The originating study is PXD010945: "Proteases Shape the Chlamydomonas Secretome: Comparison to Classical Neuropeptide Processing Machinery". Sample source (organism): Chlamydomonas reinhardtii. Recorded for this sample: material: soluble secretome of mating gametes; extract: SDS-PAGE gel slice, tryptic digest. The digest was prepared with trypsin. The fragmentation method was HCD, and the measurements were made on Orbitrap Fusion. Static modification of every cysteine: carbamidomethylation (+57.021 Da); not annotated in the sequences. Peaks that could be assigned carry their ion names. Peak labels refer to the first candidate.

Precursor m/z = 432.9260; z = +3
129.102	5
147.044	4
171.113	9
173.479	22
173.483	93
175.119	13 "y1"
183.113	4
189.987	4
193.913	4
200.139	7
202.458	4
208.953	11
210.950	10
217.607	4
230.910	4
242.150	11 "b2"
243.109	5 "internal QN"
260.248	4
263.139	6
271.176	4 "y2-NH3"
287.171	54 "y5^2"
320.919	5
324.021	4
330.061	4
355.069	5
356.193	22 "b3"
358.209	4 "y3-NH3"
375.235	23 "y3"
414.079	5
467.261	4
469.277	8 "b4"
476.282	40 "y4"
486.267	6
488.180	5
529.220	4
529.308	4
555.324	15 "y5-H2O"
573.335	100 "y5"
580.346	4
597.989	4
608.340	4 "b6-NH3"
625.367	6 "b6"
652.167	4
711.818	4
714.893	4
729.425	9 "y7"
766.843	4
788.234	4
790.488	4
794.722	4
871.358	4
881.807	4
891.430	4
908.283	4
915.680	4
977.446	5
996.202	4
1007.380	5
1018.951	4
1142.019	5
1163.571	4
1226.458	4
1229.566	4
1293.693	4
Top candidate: LQNIVGVPTSIR (confidence 99%)
Elemental formula: C57H101N17O17
Monoisotopic mass: 1295.7561 Da
Explained intensity: 49%
Backbone bonds with an ion: 9 of 11
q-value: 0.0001
Protein's organism: Chlamydomonas reinhardtii
Observed mass: 1295.756 Da
Order taken from the database: L1-Q2, S10-I11